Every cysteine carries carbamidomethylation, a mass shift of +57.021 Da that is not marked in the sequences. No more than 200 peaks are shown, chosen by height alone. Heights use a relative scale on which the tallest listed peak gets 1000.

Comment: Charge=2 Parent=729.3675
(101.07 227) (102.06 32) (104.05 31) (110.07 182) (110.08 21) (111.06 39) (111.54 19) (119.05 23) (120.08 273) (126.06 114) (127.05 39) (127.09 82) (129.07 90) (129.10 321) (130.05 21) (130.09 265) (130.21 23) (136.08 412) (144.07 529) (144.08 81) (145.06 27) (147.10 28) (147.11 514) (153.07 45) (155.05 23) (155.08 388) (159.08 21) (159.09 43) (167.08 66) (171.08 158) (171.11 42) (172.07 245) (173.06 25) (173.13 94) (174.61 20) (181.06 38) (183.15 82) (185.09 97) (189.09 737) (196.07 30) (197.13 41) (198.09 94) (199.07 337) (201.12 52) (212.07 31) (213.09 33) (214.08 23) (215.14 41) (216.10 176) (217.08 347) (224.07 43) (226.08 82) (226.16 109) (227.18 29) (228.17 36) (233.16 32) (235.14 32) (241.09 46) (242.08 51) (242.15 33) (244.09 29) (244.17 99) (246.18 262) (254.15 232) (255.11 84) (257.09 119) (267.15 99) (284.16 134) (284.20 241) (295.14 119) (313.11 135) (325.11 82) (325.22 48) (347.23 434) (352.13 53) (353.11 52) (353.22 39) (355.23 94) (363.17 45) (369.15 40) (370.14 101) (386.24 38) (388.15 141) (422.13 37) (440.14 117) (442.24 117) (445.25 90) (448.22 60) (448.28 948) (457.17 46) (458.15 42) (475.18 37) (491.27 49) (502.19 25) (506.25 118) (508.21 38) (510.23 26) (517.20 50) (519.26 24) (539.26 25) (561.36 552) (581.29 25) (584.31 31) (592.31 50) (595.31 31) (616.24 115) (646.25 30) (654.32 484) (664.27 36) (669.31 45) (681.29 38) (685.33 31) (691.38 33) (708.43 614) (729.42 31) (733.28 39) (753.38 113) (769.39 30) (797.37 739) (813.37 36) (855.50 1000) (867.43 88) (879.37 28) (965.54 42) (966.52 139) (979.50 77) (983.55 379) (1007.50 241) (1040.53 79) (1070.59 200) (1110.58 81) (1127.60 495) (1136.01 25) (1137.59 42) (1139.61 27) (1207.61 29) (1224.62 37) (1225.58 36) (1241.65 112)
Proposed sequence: DTNGSQFFITTVK
Probability correct: 99%
Modifications: none
Monoisotopic mass: 1456.7198 Da
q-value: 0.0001
Source protein: Peptidyl-prolyl cis-trans isomerase B (PPIB, P23284)
Residues: 146-158
Organism: Homo sapiens
Precursor neutral mass: 1456.720 Da
Order not fixed by the main ion series: D1-T2
Fragment assignments: 101.07 (imm. Q); 120.08 (imm. F); 127.05 (internal-GS-H2O); 129.10 (y1-H2O); 130.09 (y1-NH3); 144.08 (internal-NG-CO); 145.06 (internal-GS); 147.11 (y1); 172.07 (internal-NG); 173.13 (internal-TV-CO); 189.09 (a2); 197.13 (internal-IT-H2O); 198.09 (internal-TN-H2O); 199.07 (b2-H2O); 201.12 (internal-TV); 215.14 (internal-IT); 216.10 (internal-TN); 217.08 (b2); 228.17 (y2-H2O); 246.18 (y2); 267.15 (internal-FF-CO); 295.14 (internal-FF); 313.11 (b3-H2O); 347.23 (y3); 363.17 (internal-SQF); 370.14 (b4-H2O); 388.15 (b4); 448.28 (y4); 457.17 (b5-H2O); 458.15 (b5-NH3); 475.18 (b5); 510.23 (internal-SQFF); 561.36 (y5); 708.43 (y6); 733.28 (b7-NH3); 855.50 (y7); 879.37 (b8-H2O); 966.52 (y8-NH3); 983.55 (y8); 1070.59 (y9); 1110.58 (y10-NH3); 1127.60 (y10); 1224.62 (y11-NH3); 1241.65 (y11)

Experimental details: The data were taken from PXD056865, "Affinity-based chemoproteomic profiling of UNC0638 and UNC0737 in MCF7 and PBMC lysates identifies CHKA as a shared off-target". Sampled organism(s): Homo sapiens. Recorded for this sample: strain: MCF7; material: whole cell lysate; extract: affinity pull-down on immobilised UNC0965 (biotinylated UNC0638). The digest was prepared with trypsin. Measured on Q Exactive. Peaks come from MaxQuant's processed lists, in which most multiply charged fragments are given as 1+.